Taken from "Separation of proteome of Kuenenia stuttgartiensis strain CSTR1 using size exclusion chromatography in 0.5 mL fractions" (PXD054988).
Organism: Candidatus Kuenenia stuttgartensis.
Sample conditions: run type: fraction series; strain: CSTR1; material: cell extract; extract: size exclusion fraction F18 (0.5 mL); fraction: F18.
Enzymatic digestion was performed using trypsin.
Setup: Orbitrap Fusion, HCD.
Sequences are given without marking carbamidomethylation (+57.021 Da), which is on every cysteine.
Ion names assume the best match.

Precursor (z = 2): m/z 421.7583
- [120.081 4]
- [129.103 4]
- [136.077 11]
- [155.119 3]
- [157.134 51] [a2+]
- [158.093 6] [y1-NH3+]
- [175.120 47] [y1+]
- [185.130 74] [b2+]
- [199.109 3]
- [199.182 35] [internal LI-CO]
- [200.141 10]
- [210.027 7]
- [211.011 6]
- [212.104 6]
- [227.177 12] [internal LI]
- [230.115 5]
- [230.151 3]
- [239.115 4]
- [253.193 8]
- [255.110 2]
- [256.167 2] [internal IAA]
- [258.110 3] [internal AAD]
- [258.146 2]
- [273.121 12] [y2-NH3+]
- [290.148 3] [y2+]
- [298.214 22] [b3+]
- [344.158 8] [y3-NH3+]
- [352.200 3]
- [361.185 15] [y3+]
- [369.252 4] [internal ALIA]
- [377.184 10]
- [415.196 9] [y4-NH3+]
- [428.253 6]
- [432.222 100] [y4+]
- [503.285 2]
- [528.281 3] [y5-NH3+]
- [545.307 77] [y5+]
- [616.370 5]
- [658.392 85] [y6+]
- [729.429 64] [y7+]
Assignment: IALIAADR
Assignment confidence: confident, 99%
Chemical formula: C37H67N11O11
Calculated monoisotopic mass: 841.5022 Da
Mass error: -0.1 ppm
Backbone bonds with an ion: 7 of 7
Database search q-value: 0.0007
Order taken from the database: none